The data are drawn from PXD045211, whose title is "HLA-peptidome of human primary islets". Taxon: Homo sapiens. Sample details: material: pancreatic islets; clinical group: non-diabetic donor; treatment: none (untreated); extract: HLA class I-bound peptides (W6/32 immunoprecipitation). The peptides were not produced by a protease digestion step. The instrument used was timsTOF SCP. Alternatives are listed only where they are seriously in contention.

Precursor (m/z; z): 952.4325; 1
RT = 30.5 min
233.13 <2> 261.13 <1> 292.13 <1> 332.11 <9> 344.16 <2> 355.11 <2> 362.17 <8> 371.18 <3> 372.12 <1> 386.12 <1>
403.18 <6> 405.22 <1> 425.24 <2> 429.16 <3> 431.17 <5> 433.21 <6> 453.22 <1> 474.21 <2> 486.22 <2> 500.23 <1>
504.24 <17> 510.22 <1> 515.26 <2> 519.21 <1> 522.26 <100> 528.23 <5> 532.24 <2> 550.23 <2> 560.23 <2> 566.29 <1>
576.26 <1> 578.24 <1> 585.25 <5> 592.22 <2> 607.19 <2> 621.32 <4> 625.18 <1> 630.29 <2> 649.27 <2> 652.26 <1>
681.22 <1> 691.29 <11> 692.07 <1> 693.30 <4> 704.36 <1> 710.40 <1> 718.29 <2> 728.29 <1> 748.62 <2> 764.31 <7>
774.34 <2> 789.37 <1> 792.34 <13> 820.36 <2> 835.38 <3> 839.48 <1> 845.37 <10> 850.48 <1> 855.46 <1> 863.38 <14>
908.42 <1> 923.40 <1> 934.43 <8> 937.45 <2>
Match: SEDVPYTAA
Conf.: 99%
Mods: none; Formula: C41H61N9O17; Backbone bonds with an ion: 6 of 8; Taxon: Homo sapiens
Labelled peaks: 233.13 internal PY-CO, 261.13 internal PY, 332.11 b3+, 344.16 internal PYT-H2O, 362.17 internal PYT, 403.18 a4+, 431.17 b4+, 433.21 internal PYTA, 500.23 a5+, 504.24 y5-H2O+, 510.22 b5-H2O+, 522.26 y5+, 528.23 b5+, 621.32 y6+, 691.29 b6+, 774.34 b7-H2O+, 792.34 b7+, 835.38 a8+, 845.37 b8-H2O+, 863.38 b8+, 934.43 prec-H2O+